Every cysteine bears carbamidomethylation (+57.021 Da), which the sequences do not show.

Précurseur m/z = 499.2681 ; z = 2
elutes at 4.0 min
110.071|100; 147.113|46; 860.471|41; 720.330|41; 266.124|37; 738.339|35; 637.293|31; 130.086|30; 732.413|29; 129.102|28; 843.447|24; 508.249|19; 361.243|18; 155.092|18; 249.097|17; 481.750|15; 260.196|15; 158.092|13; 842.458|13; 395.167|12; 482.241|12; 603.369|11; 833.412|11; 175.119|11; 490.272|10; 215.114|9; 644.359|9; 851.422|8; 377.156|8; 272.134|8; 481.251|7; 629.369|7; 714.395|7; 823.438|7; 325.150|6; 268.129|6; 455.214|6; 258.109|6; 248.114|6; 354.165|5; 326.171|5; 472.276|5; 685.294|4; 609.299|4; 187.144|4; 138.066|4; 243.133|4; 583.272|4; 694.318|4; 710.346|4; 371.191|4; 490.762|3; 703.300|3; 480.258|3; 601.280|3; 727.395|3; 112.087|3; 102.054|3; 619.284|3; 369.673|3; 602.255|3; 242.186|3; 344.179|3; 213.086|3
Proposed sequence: HQELETLK (confident)
Modified residues: none | Mass error: -2.4 ppm | Share of listed intensity explained: 77% | Cleavages seen: 7 of 7 | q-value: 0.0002 | Precursor neutral mass: 996.522 Da | Residues whose order the peaks leave open: none
Labelled peaks:
110.071|100 = imm H; 147.113|46 = y1; 860.471|41 = y7; 720.330|41 = b6-H2O; 266.124|37 = b2; 738.339|35 = b6; 637.293|31 = b5; 130.086|30 = y1-NH3; 732.413|29 = y6; 129.102|28 = y1-H2O; 843.447|24 = y7-NH3; 508.249|19 = b4; 361.243|18 = y3; 155.092|18 = ?; 249.097|17 = b2-NH3; 481.750|15 = ?; 260.196|15 = y2; 158.092|13 = ?; 842.458|13 = y7-H2O; 395.167|12 = b3; 482.241|12 = ?; 603.369|11 = y5; 833.412|11 = b7-H2O; 175.119|11 = ?; 490.272|10 = ?; 215.114|9 = ?; 644.359|9 = ?; 851.422|8 = b7; 377.156|8 = b3-H2O; 272.134|8 = ?; 481.251|7 = ?; 629.369|7 = ?; 714.395|7 = y6-H2O; 823.438|7 = ?; 325.150|6 = ?; 268.129|6 = ?; 455.214|6 = ?; 258.109|6 = internal QE; 248.114|6 = b2-H2O; 354.165|5 = ?; 326.171|5 = internal LET-H2O; 472.276|5 = y4-H2O; 685.294|4 = ?; 609.299|4 = a5; 187.144|4 = ?; 138.066|4 = ?; 243.133|4 = internal EL; 583.272|4 = ?; 694.318|4 = ?; 710.346|4 = a6; 371.191|4 = internal QEL; 490.762|3 = ?; 703.300|3 = ?; 480.258|3 = a4; 601.280|3 = ?; 727.395|3 = ?; 112.087|3 = ?; 102.054|3 = imm E; 619.284|3 = b5-H2O; 369.673|3 = b6++; 602.255|3 = ?; 242.186|3 = y2-H2O; 344.179|3 = internal LET; 213.086|3 = ?

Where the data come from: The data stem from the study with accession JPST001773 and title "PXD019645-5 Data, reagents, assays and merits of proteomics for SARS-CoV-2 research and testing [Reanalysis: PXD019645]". The enzyme used for digestion was trypsin. The instrument in this experiment was Orbitrap Fusion Lumos.